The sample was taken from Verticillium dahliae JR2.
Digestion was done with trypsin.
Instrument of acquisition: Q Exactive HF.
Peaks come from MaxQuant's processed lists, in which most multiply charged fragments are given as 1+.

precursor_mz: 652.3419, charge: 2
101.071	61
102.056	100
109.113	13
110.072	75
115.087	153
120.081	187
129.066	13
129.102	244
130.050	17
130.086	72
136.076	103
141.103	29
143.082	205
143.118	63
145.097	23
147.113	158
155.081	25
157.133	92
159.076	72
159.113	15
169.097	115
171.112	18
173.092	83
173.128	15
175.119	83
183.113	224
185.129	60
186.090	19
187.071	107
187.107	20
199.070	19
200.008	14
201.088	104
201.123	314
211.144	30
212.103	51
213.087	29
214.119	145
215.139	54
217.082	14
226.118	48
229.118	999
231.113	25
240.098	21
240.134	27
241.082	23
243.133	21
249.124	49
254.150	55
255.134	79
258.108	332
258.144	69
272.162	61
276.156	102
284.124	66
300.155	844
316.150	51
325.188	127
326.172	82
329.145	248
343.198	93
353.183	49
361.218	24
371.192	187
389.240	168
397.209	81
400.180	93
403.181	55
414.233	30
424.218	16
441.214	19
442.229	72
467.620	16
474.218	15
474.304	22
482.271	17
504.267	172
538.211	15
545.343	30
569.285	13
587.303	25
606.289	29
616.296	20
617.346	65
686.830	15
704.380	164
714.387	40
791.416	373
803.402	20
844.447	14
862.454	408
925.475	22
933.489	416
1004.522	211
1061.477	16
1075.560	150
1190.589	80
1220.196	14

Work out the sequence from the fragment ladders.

Precursor neutral mass is 1302.669 Da (m/z 652.3419, charge state 2+).

y ladder as read from the C-terminus, with water plus a proton (19.018) as the base:
y1 147.113: +128.095 = K
y2 276.156: +129.043 = E
y3 389.240: +113.084 = L/I
y4 504.267: +115.027 = D
y5 617.346: +113.079 = L/I
y6 704.380: +87.034 = S
y7 791.416: +87.036 = S
y8 862.454: +71.038 = A
y9 933.489: +71.035 = A
y10 1004.522: +71.033 = A
y11 1075.560: +71.038 = A
y12 1190.589: +115.029 = D
Intact peptide (MH+) less the final y ion: 113.09 = L/I

b series, reading in from the N-terminus, initial value a proton (1.007):
b2 229.118: +228.111 = a gap that fits D + L/I, or E + V, or M + P (order open)
b3 300.155: +71.037 = A
b4 371.192: +71.037 = A
b5 442.229: +71.037 = A

The matching peptide is LDAAAASSLDLEK; 1302.667 Da is its calculated mass. The masses do not tell L from I, so that choice is not read from the ladders.

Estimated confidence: very high, 99%
Labelled peaks: b2 = 229.118, b3 = 300.155, y9 = 933.489, y8 = 862.454, y7 = 791.416, int DAA = 258.108, a2 = 201.123, int DAAA = 329.145, y1-H2O = 129.102, y10 = 1004.522, int AA = 143.082, b4 = 371.192, y4 = 504.267, y3 = 389.240, y6 = 704.380, y1 = 147.113, int AA-CO = 115.087, y11 = 1075.560, int AAA = 214.119, int DA = 187.071, y2 = 276.156, immonium E = 102.056, a4 = 343.198, y12 = 1190.589, y1-NH3 = 130.086, int AS = 159.076, b5 = 442.229, y2-H2O = 258.144, y5 = 617.346, a3 = 272.162, int SSLD = 403.181, int LE-CO = 215.139, int SLD = 316.150, b4-H2O = 353.183, a5 = 414.233, int LE = 243.133, b5-H2O = 424.218, y8-H2O = 844.447